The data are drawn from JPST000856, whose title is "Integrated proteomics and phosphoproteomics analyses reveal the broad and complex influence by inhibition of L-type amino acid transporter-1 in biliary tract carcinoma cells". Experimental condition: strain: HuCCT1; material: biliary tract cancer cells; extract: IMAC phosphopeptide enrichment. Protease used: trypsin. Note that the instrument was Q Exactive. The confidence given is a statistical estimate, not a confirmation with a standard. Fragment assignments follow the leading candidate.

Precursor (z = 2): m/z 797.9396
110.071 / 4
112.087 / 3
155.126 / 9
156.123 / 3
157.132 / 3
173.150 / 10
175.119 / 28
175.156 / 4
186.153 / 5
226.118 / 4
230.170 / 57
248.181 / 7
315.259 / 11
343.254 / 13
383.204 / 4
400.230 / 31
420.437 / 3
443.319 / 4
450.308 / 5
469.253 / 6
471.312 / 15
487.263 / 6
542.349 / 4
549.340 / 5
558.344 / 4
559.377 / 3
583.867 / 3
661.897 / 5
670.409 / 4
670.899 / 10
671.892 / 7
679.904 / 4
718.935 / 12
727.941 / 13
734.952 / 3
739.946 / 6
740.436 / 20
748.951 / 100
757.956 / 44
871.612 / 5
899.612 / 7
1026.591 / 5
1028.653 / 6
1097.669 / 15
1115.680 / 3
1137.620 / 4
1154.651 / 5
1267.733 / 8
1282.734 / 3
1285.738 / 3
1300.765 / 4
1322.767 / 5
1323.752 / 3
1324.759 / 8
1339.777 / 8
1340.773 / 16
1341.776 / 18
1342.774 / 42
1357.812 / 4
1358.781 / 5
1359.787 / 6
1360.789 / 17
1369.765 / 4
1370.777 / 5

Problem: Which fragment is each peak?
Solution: 175.119 y1 +R | 400.230 y3 +PQ | 343.254 b1 +(tmt)-L | 471.312 b2 +Q | 542.349 b3 +A | 899.612 b4 +K(tmt) | 450.308 b4(2+) | 1028.653 b5 +E | 383.204 y3-NH3 | 469.253 y4-H3PO4 | 1026.591 y7-H3PO4 | 1154.651 y8-H3PO4 | 1097.669 b6-H3PO4 | 549.340 b6-H3PO4(2+) | 661.897 b8-H3PO4(2+) | 315.259 a1 | 443.319 a2 | 871.612 a4 | 748.951 precursor-H3PO4(2+) | 558.344 int. AK(tmt)E | 112.087 imm R-NH3 | 230.170 cleaved tag

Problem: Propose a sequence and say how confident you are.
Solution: (tmt)-LQAK(tmt)ES(ph)PQR
Certainty: 99%